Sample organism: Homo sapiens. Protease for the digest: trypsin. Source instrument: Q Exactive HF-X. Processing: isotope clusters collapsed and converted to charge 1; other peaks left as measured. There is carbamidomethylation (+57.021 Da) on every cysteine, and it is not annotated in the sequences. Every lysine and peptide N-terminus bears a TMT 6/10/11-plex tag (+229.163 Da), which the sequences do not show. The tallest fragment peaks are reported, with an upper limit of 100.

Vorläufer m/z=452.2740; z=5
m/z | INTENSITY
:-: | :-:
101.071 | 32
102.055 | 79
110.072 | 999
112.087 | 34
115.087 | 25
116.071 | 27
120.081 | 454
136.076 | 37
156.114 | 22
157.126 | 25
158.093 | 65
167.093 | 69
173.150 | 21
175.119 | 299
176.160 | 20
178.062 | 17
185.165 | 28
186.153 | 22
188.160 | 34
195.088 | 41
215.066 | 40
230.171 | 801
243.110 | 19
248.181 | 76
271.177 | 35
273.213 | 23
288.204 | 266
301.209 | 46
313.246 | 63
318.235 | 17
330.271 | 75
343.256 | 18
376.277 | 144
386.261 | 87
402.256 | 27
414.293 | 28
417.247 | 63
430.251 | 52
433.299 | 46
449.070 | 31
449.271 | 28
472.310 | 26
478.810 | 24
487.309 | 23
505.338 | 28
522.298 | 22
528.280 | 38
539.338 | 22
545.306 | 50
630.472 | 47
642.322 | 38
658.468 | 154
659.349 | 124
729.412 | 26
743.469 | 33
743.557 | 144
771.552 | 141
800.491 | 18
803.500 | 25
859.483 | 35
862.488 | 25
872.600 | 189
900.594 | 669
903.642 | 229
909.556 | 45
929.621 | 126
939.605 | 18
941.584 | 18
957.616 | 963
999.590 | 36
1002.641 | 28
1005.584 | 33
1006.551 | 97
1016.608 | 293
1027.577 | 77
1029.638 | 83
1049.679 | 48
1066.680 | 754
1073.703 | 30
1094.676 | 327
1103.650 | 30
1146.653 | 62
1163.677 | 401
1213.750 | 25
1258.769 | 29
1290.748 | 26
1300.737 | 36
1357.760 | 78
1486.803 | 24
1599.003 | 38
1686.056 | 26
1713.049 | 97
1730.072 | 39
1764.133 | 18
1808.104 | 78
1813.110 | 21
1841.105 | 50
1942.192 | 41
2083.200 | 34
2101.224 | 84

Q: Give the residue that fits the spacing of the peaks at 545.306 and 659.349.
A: The step is 114.043; asparagine (N) has residue mass 114.043 and matches it.

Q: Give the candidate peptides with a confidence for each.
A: AKLEGHFKNQELR
Confidence: 99%

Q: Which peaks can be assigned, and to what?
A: immonium Q = 101.07, immonium E = 102.06, immonium H = 110.07, immonium R-NH3 = 112.09, immonium F = 120.08, y1-NH3 = 158.09, internal-GH-CO = 167.09, y1 = 175.12, internal-GH = 195.09, intact tag = 230.17, internal-NQ = 243.11, y2-NH3 = 271.18, a1 = 273.21, y2 = 288.20, b1 = 301.21, y3 = 417.25, internal-KN = 472.31, internal-FK = 505.34, y4-NH3 = 528.28, y4 = 545.31, a2 = 630.47, y5-NH3 = 642.32, b2 = 658.47, y5 = 659.35, internal-KNQE = 729.41, a3 = 743.56, b3 = 771.55, a4 = 872.60, b4 = 900.59, a5 = 929.62, b5-H2O = 939.61, b5 = 957.62, y6-NH3 = 999.59, y6 = 1016.61, a6 = 1066.68, b6 = 1094.68, y7-NH3 = 1146.65, y7 = 1163.68, y8 = 1300.74, y9 = 1357.76, y10 = 1486.80, b8 = 1599.00, b9 = 1713.05, a10 = 1813.11, b10 = 1841.11

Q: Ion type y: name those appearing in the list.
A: y1, y2, y3, y4, y5, y6, y7, y8, y9 and y10.